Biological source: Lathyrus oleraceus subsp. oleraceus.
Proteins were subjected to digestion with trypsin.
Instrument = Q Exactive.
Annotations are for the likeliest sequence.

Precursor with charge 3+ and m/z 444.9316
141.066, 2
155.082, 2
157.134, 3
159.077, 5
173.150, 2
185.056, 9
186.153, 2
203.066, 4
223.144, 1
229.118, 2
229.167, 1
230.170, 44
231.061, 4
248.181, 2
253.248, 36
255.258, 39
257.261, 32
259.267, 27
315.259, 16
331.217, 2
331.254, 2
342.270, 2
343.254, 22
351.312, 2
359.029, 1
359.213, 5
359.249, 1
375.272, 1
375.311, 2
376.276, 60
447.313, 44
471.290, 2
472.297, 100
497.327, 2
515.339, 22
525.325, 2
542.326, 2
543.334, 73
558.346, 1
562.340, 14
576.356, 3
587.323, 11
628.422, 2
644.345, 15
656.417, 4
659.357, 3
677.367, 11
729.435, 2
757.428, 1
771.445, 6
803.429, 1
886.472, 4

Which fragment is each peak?
230.17 is tag ion, 331.22 is a1, 359.21 is b1, 359.25 is y1-NH3, 376.28 is y1, 447.31 is y2, 472.30 is b2, 558.35 is y3-H2O, 576.36 is y3, 587.32 is b3, 644.35 is b4, 729.44 is y5-NH3, 757.43 is b5, 886.47 is b6

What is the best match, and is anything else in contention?
(+229.16)-ELDGLEAK(+229.16)
Estimated probability: 99%
Not ruled out: none

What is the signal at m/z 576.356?
m/z 576.356 is y3: the last 3 residues (EAK), charge 1+.

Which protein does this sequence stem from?
argininosuccinate synthase (KIW84_042023, A0A9D4XBQ5, Pisum sativum), residues 121 to 128.